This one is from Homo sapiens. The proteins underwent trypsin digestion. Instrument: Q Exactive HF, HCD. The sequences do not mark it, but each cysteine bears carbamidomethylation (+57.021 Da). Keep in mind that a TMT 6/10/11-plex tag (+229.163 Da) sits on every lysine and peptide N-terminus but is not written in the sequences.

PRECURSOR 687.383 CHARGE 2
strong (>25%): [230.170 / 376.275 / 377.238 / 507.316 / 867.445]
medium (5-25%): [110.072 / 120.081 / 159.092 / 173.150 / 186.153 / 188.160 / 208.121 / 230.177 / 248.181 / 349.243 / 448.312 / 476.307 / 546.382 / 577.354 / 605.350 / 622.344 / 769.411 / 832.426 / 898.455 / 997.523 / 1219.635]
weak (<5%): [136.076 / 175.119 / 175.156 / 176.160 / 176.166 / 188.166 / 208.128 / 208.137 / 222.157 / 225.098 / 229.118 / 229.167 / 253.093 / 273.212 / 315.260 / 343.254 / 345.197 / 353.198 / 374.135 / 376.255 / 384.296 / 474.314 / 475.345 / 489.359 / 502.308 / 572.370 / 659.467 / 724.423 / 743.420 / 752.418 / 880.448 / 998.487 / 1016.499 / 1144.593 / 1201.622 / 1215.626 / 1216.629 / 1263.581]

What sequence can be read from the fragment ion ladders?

Precursor: m/z 687.383; charge: 2+; neutral mass: 1372.751 Da.

We read the y series from the C-terminus, starting from water plus a proton (19.018):
y1 376.275: +357.257 = K(+229.16)
y2 507.316: +131.041 = M
y3 622.344: +115.028 = D
y4 769.411: +147.067 = F
y5 898.455: +129.044 = E
y6 997.523: +99.068 = V
Mass difference, last y ion to MH+: 376.24 = F with the terminal +229.16

Series: b; read from: N-terminus; start: a proton (1.007):
b1 377.238: +376.231 = F with the terminal +229.16
b2 476.307: +99.069 = V
b3 605.350: +129.043 = E
b4 752.418: +147.068 = F
b5 867.445: +115.027 = D
b6 998.487: +131.042 = M
Beyond the last b ion, up to the whole peptide (MH+, less water): 357.26 = K(+229.16)

The matching sequence is FVEFDMK, which has a calculated mass of 1372.747 Da.

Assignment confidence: 99%
Interpreted peaks:
- imm. F, 120.081
- internal VE, 229.118
- cleaved tag, 230.170
- a1, 349.243
- y1, 376.275
- b1, 377.238
- a2, 448.312
- b2, 476.307
- y2, 507.316
- a3, 577.354
- b3, 605.350
- y3, 622.344
- a4, 724.423
- b4, 752.418
- y4, 769.411
- b5, 867.445
- y5-H2O, 880.448
- y5, 898.455
- y6, 997.523
- b6, 998.487